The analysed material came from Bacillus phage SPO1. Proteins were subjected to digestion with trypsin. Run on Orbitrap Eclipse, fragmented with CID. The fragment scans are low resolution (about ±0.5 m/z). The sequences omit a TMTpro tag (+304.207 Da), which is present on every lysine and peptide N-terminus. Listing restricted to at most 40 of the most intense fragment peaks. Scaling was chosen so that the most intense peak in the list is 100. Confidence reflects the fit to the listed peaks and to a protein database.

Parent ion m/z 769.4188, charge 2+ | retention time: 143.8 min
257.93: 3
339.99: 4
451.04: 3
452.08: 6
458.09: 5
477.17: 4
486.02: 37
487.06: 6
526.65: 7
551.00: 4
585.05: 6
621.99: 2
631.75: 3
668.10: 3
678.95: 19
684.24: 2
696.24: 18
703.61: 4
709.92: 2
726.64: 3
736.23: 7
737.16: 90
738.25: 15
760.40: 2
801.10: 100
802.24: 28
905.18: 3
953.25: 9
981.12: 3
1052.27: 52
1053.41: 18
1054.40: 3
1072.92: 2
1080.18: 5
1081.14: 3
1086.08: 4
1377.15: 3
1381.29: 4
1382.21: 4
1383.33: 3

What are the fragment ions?
458.09 (y4), 801.10 (y7 +PFV), 1086.08 (y10 +VAD), 452.08 (b1 +F), 551.00 (b2 +V), 621.99 (b3 +A), 737.16 (b4 +D), 981.12 (b6 +PF), 1080.18 (b7 +V), 953.25 (a6), 1052.27 (a7), 738.25 (b4 M+1), 802.24 (y7 M+1), 1081.14 (b7 M+1)

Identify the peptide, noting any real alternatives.
FVADPFVPGER
Assignment confidence: 95%
Next best: none

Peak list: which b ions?
b1, b2, b3, b4, b6 and b7.

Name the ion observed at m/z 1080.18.
The identity of the m/z 1080.18 peak is b7: the first 7 residues (FVADPFV), charge 1+.

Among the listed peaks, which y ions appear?
y4, y7 and y10.